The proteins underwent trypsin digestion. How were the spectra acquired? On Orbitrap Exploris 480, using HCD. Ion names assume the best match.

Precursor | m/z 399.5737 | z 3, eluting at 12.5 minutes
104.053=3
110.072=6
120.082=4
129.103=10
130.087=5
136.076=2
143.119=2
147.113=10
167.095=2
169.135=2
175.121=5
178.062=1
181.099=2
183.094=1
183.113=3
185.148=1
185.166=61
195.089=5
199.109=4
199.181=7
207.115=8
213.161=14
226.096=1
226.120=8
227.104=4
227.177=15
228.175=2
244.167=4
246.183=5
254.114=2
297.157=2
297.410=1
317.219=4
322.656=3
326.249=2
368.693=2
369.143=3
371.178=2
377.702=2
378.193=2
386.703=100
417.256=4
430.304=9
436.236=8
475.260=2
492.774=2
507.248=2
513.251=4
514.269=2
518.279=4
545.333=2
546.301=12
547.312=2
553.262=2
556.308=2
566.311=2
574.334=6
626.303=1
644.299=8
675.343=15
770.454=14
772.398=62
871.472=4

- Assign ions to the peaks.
  129.103	y1-H2O
130.087	y1-NH3
147.113	y1
185.166	a2
199.109	int(PE-CO)
199.181	int(IL-CO)
213.161	b2
227.104	int(PE)
227.177	int(IL)
326.249	b3
377.702	y6-H2O 2+
378.193	y6-NH3 2+
386.703	y6 2+
417.256	y3
436.236	y7 2+
492.774	y8 2+
546.301	y4
675.343	y5
772.398	y6
871.472	y7

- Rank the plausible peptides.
  VILVPEENRK - firm

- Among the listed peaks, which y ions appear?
  y1, y3, y4, y5, y6, y7 and y8.